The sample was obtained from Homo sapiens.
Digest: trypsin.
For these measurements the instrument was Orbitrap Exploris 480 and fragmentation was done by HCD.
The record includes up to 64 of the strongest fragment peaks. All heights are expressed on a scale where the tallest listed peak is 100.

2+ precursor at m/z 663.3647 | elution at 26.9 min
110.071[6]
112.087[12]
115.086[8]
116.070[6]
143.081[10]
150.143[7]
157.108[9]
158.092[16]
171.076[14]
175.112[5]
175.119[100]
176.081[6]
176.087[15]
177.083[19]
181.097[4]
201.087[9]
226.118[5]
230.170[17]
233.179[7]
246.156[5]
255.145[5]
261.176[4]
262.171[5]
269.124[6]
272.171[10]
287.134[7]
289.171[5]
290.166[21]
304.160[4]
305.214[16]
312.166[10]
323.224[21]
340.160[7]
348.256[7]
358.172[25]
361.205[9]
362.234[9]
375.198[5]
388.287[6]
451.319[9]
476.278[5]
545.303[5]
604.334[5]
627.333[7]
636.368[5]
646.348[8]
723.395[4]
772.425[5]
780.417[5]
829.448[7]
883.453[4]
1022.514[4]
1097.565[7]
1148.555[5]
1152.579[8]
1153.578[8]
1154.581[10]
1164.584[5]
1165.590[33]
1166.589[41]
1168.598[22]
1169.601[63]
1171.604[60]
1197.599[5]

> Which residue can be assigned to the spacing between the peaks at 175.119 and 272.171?
The interval measures 97.052 and matches proline (P), residue mass 97.053.

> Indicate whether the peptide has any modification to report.
Yes, record a TMTpro tag on the N-terminus.

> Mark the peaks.
y1 175.12
y2 272.17
b1 362.23
b2 476.28
b4 604.33
b6 772.43
b7 829.45
y1-H2O 157.11
y1-NH3 158.09
y2-NH3 255.15
y3-NH3 312.17
internal-AGP 226.12
internal-NAGP 340.16
imm. R-NH3 112.09
intact tag 305.21

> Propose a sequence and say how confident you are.
[+304.2071]-GNAGPAGPAGPR (prob. 99%)

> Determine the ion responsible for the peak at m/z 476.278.
It is b2 at m/z 476.278: the first 2 residues (GN), charge 1+.

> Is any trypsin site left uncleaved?
Count: 0.

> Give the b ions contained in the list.
b1, b2, b4, b6 and b7.

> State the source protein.
Collagen alpha-2(I) chain (COL1A2, P08123), residues 271 to 282.